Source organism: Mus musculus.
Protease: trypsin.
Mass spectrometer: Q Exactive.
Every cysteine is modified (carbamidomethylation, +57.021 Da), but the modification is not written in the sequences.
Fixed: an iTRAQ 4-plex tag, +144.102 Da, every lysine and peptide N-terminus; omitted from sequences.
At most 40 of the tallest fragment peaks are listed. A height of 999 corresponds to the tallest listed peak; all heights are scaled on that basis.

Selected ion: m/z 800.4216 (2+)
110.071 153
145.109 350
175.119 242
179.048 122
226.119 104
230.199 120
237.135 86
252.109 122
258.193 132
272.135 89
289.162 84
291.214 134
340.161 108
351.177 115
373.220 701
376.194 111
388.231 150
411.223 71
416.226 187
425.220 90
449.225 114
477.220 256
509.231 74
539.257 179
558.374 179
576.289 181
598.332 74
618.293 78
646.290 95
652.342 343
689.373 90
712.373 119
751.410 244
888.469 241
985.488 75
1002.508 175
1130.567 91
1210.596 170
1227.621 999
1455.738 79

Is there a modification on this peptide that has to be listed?
Negative.

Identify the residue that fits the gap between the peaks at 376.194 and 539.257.
The step is 163.063; tyrosine (Y) has residue mass 163.063 and matches it.

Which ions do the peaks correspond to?
mz,ion
175.119,y1
289.162,y2
376.194,y3
539.257,y4
652.342,y5
751.410,y6
888.469,y7
1002.508,y8
1130.567,y9
1227.621,y10
258.193,b1
373.220,b2
598.332,b4
712.373,b5
425.220,b6²⁺
272.135,y2-NH3
985.488,y8-NH3
1210.596,y10-NH3
230.199,a1
226.119,int. PQ
237.135,int. HV
252.109,int. NH
340.161,int. PQN
351.177,int. NHV
477.220,int. PQNH
576.289,int. PQNHV
689.373,int. PQNHVL
110.071,imm(H)
145.109,cleaved tag

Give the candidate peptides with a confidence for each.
{"LDPQNHVLYSNR": 0.99}

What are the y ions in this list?
y1, y2, y3, y4, y5, y6, y7, y8, y9 and y10.